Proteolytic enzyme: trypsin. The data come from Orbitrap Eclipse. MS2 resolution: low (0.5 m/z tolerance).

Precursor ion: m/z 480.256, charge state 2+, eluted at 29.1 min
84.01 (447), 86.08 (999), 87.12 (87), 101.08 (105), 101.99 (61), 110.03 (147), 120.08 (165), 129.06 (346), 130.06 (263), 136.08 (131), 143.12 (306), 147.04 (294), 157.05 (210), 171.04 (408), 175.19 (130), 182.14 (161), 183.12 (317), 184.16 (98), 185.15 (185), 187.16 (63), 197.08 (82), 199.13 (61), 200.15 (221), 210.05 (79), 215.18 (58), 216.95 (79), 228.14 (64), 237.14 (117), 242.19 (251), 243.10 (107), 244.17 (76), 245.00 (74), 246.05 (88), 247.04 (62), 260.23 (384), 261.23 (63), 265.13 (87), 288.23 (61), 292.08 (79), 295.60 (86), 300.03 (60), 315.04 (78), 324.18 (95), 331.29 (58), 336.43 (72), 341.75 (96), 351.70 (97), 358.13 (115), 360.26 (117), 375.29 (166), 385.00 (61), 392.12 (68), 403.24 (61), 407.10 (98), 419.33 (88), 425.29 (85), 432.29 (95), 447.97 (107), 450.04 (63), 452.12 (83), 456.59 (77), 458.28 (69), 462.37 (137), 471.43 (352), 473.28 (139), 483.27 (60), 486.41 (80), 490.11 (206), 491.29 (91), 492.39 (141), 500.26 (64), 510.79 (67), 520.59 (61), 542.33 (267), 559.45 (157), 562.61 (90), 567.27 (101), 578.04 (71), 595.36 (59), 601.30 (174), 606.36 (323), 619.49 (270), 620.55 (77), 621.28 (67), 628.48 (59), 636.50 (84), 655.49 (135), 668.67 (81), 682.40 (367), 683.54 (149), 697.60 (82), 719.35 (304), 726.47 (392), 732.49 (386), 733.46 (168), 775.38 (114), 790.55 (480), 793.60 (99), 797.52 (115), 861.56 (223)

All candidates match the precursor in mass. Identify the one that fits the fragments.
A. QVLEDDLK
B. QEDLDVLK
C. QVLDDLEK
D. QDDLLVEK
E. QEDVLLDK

A fits best. Counting the matched b and y ions gives 8 for A, 5 for B, 5 for C, 5 for D and 4 for E.

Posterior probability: 99%
Fragment assignments: 86.08 immonium L/I, 101.08 a1, 129.06 y1-H2O, 147.04 y1, 200.15 a2, 210.05 b2-H2O, 228.14 b2, 242.19 y2-H2O, 260.23 y2, 324.18 b3-NH3, 375.29 y3, 471.43 parent-H2O^2, 473.28 y4-NH3, 490.11 y4, 491.29 y4 13C, 567.27 b5-H2O, 619.49 y5, 620.55 y5 13C, 682.40 b6-H2O, 683.54 b6-H2O 13C, 732.49 y6, 733.46 y6 13C